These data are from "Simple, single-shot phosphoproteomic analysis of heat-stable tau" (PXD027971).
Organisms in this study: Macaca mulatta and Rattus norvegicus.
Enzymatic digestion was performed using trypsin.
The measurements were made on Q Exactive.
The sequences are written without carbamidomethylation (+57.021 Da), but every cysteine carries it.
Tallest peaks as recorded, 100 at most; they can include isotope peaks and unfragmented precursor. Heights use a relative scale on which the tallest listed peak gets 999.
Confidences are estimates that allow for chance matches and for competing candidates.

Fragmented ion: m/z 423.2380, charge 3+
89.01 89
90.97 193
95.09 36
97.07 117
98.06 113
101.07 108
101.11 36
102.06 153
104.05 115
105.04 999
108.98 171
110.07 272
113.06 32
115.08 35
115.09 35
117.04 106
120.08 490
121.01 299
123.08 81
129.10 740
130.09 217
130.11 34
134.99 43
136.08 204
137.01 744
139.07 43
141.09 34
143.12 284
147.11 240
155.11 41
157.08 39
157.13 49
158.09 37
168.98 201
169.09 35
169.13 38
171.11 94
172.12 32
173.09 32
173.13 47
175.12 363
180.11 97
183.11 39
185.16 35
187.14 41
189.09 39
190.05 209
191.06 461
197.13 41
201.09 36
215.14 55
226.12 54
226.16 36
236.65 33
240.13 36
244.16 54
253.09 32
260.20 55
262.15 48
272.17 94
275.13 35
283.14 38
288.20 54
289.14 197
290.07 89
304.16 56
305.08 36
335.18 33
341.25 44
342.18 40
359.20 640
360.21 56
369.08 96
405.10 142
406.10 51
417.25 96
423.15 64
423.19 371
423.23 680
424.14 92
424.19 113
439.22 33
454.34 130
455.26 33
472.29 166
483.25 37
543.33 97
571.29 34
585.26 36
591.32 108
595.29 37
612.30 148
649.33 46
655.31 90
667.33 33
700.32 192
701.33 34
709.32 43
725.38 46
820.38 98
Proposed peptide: SPQGLELALPSR [high, 99%]
PTMs: none
Chemical formula: C55H94N16O18
Precursor mass error: -0.8 ppm
Neutral mass: 1266.692 Da
Stretches of unproven order: S1-L5
What each peak is:
423.23 parent+++
359.20 y3+
175.12 y1+
472.29 y4+
102.06 E immonium
612.30 b6+
101.07 Q immonium
543.33 y5+
180.11 y3++
272.17 y5++
360.21 y3+ iso1
262.15 y2+
725.38 b7+
342.18 y3-NH3+
158.09 y1-NH3+
483.25 b5+
455.26 y4-NH3+
236.65 y4++